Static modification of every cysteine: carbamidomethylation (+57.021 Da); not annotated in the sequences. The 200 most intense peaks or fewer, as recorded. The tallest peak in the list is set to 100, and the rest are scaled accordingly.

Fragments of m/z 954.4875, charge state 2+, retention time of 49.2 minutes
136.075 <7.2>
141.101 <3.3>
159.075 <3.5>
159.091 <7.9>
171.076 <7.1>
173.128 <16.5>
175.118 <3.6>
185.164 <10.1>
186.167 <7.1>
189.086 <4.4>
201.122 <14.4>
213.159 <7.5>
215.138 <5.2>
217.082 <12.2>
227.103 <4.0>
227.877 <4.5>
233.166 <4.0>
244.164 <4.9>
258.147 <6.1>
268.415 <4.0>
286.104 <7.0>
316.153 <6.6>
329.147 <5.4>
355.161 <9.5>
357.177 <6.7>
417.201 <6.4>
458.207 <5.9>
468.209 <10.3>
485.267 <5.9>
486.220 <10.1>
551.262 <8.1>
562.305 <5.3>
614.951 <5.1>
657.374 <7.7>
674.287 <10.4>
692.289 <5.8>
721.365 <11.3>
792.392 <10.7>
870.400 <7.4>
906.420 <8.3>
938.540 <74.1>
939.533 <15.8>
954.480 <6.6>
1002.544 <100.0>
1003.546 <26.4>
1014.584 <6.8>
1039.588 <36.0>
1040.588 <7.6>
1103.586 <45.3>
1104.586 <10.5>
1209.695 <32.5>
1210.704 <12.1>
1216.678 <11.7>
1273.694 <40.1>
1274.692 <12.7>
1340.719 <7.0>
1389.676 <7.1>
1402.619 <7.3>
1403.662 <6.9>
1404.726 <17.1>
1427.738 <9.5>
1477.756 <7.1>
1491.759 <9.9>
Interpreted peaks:
y1 +R	175.118
y5	551.262
y7 +GL	721.365
y8 +A	792.392
y10 +PL	1002.544
y11 +T	1103.586
y12 +L	1216.678
y13 +G	1273.694
y14 +M	1404.726
y15 +S	1491.759
b2 +SI	201.122
b3 +D	316.153
b4 +T	417.201
b7 +SMG	692.289
b9 +LT	906.420
y10-CH4SO	938.540
y11-CH4SO	1039.588
y13-CH4SO	1209.695
b5-H2O	486.220
b7-H2O	674.287
a2	173.128
prec 2+	954.480
internal GT	159.075
internal TS-H2O	171.076
internal TS	189.086
internal LT	215.138
internal DT	217.082
y10 M+1	1003.546
y11-CH4SO M+1	1040.588
y11 M+1	1104.586
y13-CH4SO M+1	1210.704
y13 M+1	1274.692
Putative peptide: SIDTSMGLTPLAGLAM(ox)GTR
How sure: 99%
Explained intensity: 73%
Bond coverage: 12 of 18

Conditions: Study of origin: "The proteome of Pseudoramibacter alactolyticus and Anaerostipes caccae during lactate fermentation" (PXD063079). Organisms in this study: Anaerostipes caccae and Pseudoramibacter alactolyticus. enzyme=trypsin. MS instrument: Q Exactive | fragmentation: HCD.